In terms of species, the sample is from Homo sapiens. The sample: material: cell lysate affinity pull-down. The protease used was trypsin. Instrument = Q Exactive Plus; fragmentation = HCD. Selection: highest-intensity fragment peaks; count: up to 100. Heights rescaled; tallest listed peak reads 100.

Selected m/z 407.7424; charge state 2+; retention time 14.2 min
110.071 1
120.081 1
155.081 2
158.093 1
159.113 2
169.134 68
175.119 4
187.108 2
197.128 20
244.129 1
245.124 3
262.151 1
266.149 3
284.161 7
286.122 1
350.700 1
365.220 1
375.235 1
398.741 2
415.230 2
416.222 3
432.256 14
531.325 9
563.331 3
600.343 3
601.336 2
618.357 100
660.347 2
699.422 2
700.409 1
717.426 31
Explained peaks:
  175.119 y1 +R
  262.151 y2 +S
  375.235 y3 +L
  432.256 y4 +G
  531.325 y5 +V
  618.357 y6 +S
  717.426 y7 +V
  197.128 b2 +PV
  284.161 b3 +S
  158.093 y1-NH3
  245.124 y2-NH3
  415.230 y4-NH3
  600.343 y6-H2O
  601.336 y6-NH3
  350.700 y7-NH3++
  266.149 b3-H2O
  365.220 b4-H2O
  169.134 a2
  398.741 precursor-H2O++
  159.113 int. VS-CO
  187.108 int. VS
  244.129 int. SVG
Possible peptides: {"PVSVGLSR": "near certain, 99%"}
Modified residues: none; Chemical formula: C35H63N11O11; Calculated monoisotopic mass: 813.4709 Da; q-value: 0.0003; Protein: PHD and RING finger domain-containing protein 1 (PHRF1, Q9P1Y6); Position in protein: 478-485; Precursor neutral mass: 813.470 Da; Stretches of unproven order: none